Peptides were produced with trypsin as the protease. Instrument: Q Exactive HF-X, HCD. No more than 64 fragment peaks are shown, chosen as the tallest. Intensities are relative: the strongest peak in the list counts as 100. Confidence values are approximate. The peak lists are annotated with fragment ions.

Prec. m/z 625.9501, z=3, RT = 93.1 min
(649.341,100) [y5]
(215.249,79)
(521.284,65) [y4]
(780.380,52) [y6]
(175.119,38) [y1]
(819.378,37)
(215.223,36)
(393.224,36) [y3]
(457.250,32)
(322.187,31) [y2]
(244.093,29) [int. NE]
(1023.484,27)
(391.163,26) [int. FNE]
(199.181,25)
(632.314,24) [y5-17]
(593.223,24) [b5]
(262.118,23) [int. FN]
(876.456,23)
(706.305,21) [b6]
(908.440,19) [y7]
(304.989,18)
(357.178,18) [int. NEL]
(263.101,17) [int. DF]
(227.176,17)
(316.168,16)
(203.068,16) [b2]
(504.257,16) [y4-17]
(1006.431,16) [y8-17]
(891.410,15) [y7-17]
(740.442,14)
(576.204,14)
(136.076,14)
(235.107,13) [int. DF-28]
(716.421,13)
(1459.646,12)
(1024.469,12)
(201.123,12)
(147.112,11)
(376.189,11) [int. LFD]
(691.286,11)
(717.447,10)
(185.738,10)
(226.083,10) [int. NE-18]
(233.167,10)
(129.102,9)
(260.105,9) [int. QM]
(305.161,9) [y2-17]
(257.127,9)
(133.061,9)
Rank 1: SDFNELFDQMQQAFR - very high, 99%
Mods: none
Formula: C82H118N22O27S
Monoisotopic mass: 1874.8257 Da
Bond coverage: 10 of 14
Precursor neutral mass: 1874.828 Da